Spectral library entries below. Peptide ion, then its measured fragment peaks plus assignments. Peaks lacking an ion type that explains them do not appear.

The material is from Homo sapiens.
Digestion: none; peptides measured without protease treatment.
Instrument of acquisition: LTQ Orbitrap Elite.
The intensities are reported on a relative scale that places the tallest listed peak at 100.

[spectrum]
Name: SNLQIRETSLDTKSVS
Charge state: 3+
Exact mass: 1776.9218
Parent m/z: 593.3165
[202.08,5%] b2
[315.17,6%] b3
[471.75,12%] b8++
[506.27,11%] b9-H2O++
[515.27,19%] b9++
[521.29,13%] y5
[562.81,23%] b10-H2O++
[571.81,26%] b10++
[611.82,22%] y11++
[629.33,11%] b11++
[636.32,47%] y6
[668.36,26%] y12++
[679.85,7%] b12++
[723.88,5%] y13-NH3++
[732.39,32%] y13++
[749.41,19%] y7
[778.41,15%] b14-H2O++
[779.93,6%] y14-H2O++
[787.42,23%] b14++
[788.93,39%] y14++
[827.94,21%] b15-H2O++
[828.44,26%] b15-H2O++ M+1
[836.44,16%] y8
[836.95,100%] b15++
Conf.: 99%

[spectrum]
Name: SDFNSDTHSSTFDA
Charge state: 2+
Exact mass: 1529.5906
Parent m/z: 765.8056
[263.10,3%] int(DF)
[350.14,3%] b3
[352.15,5%] y3
[364.15,2%] int(TFD)
[453.20,4%] y4
[464.18,4%] b4
[551.21,3%] b5
[581.23,5%] b11-H2O++
[590.23,4%] b11++
[654.76,28%] b12-H2O++
[663.77,15%] b12++
[664.77,16%] y12++
[666.24,5%] b6
[712.27,16%] b13-H2O++
[721.28,100%] b13++
[756.80,3%] precursor-H2O++
[865.37,7%] y8
[904.34,6%] b8
[980.40,6%] y9
[1067.43,9%] y10
[1078.41,14%] b10
[1161.44,3%] b11-H2O
[1179.46,18%] b11
[1308.52,2%] b12-H2O
[1326.53,20%] b12
Conf.: 99%

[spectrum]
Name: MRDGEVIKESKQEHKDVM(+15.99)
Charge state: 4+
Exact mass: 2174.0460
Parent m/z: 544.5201
[528.52,97%] precursor-CH4SO++++
[528.77,100%] precursor-CH4SO++++ M+1
[589.24,21%] b5
[599.31,6%] b15+++
[614.79,11%] y10-H2O++
[623.79,17%] y10++
[629.98,7%] y16+++
[637.33,16%] b11++
[637.65,20%] b16+++
[645.30,9%] y5
[670.67,48%] b17+++
[682.01,10%] y17+++
[687.84,28%] y11++
[688.31,25%] b6
[744.38,8%] y12++
[801.39,19%] b7
Conf.: 95%